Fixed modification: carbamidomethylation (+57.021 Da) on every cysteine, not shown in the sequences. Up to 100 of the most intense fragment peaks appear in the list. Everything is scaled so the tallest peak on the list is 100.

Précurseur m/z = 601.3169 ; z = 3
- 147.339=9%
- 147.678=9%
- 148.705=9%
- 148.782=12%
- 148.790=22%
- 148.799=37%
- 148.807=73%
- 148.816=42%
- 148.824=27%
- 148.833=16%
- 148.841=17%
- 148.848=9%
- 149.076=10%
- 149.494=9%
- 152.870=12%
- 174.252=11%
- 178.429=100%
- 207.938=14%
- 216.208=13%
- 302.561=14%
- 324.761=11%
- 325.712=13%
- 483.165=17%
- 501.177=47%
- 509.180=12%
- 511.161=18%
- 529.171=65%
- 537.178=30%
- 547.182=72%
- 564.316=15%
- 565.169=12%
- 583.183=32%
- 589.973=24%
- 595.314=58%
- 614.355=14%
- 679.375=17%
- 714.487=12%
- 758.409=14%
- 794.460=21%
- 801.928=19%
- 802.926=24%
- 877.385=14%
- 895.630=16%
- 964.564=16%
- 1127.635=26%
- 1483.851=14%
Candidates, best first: {"QASGTMVYGLFMLQKK": "90%"}
Modifications: none
Molecular formula: C81H132N20O22S2
Calculated mass: 1800.9266 Da
Error: +1.2 ppm
Intensity explained: 18%
Cleavages seen: 6 of 15
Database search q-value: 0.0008
Taxon: Homo sapiens
Peak annotations:
precursor-H2O 3+ 595.314
y9 1127.635
y6 794.460
y14 2+ 801.928
y11 2+ 679.375
y8 964.564
y9 2+ 564.316
y13 2+ 758.409
b9-H2O 877.385

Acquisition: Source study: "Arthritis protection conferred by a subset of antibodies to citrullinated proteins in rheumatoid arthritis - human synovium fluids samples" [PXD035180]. Source organism: Homo sapiens. The sample: material: synovial fluid, immunoprecipitated; clinical group: rheumatoid arthritis. Enzyme used for proteolysis: trypsin. Fragmentation by HCD; spectra measured on Orbitrap Fusion Lumos.